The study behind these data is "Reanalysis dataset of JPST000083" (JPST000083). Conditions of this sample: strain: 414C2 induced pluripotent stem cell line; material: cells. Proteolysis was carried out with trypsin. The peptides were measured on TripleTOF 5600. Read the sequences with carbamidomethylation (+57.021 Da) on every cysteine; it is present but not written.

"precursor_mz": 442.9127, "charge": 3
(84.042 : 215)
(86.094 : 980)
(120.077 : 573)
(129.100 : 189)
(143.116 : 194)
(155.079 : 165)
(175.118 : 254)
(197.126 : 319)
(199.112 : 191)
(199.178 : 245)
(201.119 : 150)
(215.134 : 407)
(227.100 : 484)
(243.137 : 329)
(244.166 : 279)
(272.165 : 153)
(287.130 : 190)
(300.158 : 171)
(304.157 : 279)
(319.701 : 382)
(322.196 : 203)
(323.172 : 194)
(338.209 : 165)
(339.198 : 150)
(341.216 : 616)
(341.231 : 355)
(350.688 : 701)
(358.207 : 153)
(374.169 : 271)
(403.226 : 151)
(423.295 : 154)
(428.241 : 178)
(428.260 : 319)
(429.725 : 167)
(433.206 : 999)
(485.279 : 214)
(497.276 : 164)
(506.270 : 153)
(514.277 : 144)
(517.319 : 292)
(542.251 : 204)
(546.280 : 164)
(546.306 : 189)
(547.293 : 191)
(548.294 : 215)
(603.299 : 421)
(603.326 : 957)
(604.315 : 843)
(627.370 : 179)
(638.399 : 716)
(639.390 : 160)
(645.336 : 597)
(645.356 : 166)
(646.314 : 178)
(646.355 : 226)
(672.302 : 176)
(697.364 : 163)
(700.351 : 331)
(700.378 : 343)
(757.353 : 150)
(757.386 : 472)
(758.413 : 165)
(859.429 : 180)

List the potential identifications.
  ELLLTGPGLEER, near certain

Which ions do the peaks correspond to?
175.118: y1 | 304.157: y2 | 433.206: y3 | 546.280: y4 | 603.299: y5 | 700.351: y6 | 350.688: y6(2+) | 757.386: y7 | 429.725: y8(2+) | 243.137: b2 | 627.370: b6 | 287.130: y2-NH3 | 338.209: b3-H2O | 86.094: immonium L/I

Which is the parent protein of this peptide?
Leucine-rich repeat-containing protein 47 (LRRC47, Q8N1G4), residues 23 to 34.

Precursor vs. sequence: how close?
By calculation the m/z is 442.9136, which means an error of -2.1 ppm.